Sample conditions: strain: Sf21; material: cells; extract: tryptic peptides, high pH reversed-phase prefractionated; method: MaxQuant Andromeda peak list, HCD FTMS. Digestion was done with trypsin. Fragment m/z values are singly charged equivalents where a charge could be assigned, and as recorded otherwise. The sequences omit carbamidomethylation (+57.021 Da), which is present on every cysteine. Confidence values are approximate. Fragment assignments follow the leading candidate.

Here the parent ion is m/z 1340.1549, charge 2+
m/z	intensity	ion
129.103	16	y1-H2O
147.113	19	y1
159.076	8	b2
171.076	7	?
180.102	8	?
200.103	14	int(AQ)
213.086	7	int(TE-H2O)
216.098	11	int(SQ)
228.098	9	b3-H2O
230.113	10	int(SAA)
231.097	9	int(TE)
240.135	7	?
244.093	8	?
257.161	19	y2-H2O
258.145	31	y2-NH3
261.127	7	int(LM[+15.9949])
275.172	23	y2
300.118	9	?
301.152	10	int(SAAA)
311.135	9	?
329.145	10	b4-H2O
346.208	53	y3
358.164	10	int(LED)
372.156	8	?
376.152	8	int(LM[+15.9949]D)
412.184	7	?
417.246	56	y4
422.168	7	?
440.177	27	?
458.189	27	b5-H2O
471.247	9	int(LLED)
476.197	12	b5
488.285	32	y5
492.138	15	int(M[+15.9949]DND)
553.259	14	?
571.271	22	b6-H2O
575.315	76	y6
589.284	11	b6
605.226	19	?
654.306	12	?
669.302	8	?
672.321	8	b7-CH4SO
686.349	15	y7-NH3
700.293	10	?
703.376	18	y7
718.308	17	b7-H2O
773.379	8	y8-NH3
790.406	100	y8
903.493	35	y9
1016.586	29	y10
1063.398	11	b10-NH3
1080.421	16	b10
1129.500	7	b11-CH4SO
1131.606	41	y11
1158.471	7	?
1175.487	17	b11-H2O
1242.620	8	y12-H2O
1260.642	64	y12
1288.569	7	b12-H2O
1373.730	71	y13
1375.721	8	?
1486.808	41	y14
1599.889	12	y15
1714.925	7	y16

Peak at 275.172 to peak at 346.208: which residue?
A residue mass of 71.037, that of alanine (A), matches the observed gap of 71.036.

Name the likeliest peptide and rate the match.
{"TGSTELM[+15.9949]DNDLLLEDLLSQSAAAQK": "99%"}

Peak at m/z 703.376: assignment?
The peak at m/z 703.376 is assigned to y7, which represents the last 7 residues (QSAAAQK), charge 1+.

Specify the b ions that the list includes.
b2, b5, b6 and b10.

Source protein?
Bestrophin homolog (LOC118263926, A0A2H1V5Z8, Spodoptera frugiperda), residues 682 to 706.